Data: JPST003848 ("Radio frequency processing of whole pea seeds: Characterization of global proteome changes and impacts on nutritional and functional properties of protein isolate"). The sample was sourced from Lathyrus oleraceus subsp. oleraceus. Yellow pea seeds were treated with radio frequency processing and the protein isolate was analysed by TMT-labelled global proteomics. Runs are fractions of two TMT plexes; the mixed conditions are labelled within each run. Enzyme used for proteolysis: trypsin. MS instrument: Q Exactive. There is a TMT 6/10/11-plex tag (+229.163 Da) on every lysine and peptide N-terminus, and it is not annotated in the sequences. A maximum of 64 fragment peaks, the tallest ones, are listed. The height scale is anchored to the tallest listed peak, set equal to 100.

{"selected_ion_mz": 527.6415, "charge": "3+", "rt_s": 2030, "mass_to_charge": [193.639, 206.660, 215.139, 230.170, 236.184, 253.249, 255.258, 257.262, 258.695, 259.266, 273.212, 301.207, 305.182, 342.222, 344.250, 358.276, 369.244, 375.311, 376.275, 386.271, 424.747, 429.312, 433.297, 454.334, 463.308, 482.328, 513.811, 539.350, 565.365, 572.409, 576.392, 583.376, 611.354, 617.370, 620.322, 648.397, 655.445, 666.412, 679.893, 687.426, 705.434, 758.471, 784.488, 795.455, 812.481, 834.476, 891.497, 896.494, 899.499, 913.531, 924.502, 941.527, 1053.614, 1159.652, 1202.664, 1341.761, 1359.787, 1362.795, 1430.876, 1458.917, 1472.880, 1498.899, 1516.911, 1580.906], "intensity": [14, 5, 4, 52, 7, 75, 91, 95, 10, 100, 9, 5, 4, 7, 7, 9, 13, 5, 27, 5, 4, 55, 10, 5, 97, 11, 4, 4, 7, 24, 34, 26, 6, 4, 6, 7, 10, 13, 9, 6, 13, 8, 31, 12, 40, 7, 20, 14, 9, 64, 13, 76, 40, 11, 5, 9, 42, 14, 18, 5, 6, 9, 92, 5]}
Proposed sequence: RLTM[Oxidation]EEISK
Confidence: 99%
Competing matches: -
Modified residues: oxidation on M4; Calculated monoisotopic mass: 1579.9009 Da; Bond coverage: 6 of 8; Neutral mass: 1579.903 Da
Fragment ions:
376.275 y1
463.308 y2
576.392 y3
705.434 y4
834.476 y5
386.271 b1
193.639 b1^2
687.426 y4-H2O
482.328 b2-NH3
583.376 b3-NH3
812.481 b5-CH4SO
941.527 b6-CH4SO
358.276 a1
572.409 a3
1580.906 p
230.170 tag ion